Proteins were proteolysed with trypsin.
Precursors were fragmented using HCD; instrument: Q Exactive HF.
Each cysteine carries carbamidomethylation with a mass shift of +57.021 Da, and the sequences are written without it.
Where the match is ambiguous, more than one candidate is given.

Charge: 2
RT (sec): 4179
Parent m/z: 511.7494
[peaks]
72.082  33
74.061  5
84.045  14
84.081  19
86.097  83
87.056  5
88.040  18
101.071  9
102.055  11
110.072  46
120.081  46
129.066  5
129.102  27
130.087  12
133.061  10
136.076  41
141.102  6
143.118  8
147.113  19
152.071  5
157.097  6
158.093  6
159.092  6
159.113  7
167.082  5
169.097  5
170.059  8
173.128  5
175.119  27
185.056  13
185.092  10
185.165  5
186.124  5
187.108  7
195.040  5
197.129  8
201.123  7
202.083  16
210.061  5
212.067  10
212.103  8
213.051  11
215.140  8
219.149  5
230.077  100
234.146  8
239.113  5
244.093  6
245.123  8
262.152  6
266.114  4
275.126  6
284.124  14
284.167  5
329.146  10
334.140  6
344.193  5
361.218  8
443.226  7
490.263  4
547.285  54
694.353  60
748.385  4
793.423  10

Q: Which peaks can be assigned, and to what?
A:
ion	m/z
y1	175.119
y2	262.152
y3	361.218
y4	490.263
y5	547.285
y6	694.353
y7	793.423
b2	230.077
b3	329.146
y1-NH3	158.093
y2-NH3	245.123
y3-NH3	344.193
b2-H2O	212.067
b2-NH3	213.051
a1	88.040
a2	202.083
internal-VS-CO	159.113
internal-VS-H2O	169.097
internal-VS	187.108
internal-FGE	334.140
imm V	72.082
imm E-H2O	84.045
imm N	87.056
imm E	102.055
imm F	120.081

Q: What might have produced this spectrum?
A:
1. DNVFGEVSR | 0.99

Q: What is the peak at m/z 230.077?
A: The peak at m/z 230.077 is the ion b2, which here means the first 2 residues (DN), charge 1+.

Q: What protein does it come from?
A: Peptide transporter family 1 (pept-1, Q21219, Caenorhabditis elegans), residues 250 to 258.